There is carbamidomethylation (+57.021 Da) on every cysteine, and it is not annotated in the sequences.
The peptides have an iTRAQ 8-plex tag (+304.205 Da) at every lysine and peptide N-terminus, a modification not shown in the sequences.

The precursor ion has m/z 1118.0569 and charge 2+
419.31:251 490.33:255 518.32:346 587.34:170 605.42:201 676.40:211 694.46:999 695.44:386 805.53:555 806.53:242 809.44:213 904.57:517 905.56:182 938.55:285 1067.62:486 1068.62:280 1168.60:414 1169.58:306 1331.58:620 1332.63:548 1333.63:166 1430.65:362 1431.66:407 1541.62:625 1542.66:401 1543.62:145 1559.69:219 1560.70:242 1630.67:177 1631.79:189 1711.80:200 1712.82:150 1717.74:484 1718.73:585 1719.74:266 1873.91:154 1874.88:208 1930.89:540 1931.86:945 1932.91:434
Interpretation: GGVSAEVYTEEDAVSYVR, 99%
Formula: C90[13C]7H151N24[15N]O35 | Theoretical neutral mass: 2234.1010 Da | Mass error: -0.8 ppm | Matched intensity: 78% | Bonds covered: 12 of 17 | Neutral mass: 2234.099 Da | Stretches of unproven order: T9-E10, A13-V14, S15-R18
Peak labels:
419.31 → b2
490.33 → a3
518.32 → b3
587.34 → b4-H2O
605.42 → b4
676.40 → b5
694.46 → y6
695.44 → y6 13C
805.53 → b6
806.53 → b6 13C
809.44 → y7
904.57 → b7
905.56 → b7 13C
938.55 → y8
1067.62 → y9 or b8
1168.60 → y10
1169.58 → y10 13C
1331.58 → y11
1332.63 → y11 13C
1430.65 → y12
1541.62 → b12
1542.66 → b12 13C
1559.69 → y13
1560.70 → y13 13C
1630.67 → y14
1631.79 → y14 13C
1711.80 → b14
1712.82 → b14 13C
1717.74 → y15
1718.73 → y15 13C
1873.91 → y17
1874.88 → y17 13C

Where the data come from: Sample origin: Rattus rattus. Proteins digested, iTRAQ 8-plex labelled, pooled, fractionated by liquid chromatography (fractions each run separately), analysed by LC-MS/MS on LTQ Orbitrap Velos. Conditions of this sample: material: INS-1E insulinoma cells; strain: INS-1E. Proteolysis was carried out with trypsin. For these measurements the instrument was LTQ Orbitrap Velos and fragmentation was done by CID. The fragment scans are low resolution (about ±0.5 m/z).